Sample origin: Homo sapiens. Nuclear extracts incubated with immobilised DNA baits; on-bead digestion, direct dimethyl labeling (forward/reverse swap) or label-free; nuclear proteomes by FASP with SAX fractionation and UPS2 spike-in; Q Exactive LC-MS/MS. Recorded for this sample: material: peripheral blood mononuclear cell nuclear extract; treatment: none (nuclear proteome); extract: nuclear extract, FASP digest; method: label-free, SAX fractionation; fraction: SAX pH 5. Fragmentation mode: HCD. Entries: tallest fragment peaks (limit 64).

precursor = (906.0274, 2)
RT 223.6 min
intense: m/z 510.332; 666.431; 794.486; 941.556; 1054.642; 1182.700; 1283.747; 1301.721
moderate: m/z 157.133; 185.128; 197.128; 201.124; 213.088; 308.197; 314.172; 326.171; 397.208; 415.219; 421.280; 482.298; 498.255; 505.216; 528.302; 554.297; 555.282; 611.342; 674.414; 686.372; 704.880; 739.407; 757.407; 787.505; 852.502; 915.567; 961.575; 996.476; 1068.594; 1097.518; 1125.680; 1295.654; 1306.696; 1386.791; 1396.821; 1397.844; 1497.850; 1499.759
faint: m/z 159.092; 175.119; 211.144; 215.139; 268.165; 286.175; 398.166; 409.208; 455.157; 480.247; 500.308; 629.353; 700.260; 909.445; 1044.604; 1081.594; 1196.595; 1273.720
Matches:
1) ALETLTGALFQRPPLIA (prob. 99%)
Formula: C84H139N21O23; Precursor error: +2.7 ppm; Share of listed intensity explained: 69%; Bonds covered: 11 of 16; Source protein: H/ACA ribonucleoprotein complex subunit DKC1 (DKC1, O60832); Location: 172-188; Observed mass: 1810.040 Da
Fragment assignments:
| m/z | ion |
|---|---|
| 157.133 | a2 |
| 185.128 | b2 |
| 197.128 | internal-TL-H2O |
| 211.144 | internal-PL |
| 215.139 | internal-TL |
| 286.175 | a3 |
| 308.197 | internal-PPL |
| 314.172 | b3 |
| 397.208 | b4-H2O |
| 415.219 | b4 |
| 421.280 | internal-PPLI |
| 500.308 | a5 |
| 510.332 | y5 |
| 528.302 | b5 |
| 611.342 | b6-H2O |
| 629.353 | b6 |
| 666.431 | y6 |
| 686.372 | b7 |
| 757.407 | b8 |
| 794.486 | y7 |
| 852.502 | b16-H2O++ |
| 941.556 | y8 |
| 1054.642 | y9 |
| 1125.680 | y10 |
| 1182.700 | y11 |
| 1273.720 | a12 |
| 1283.747 | y12 |
| 1301.721 | b12 |
| 1396.821 | y13 |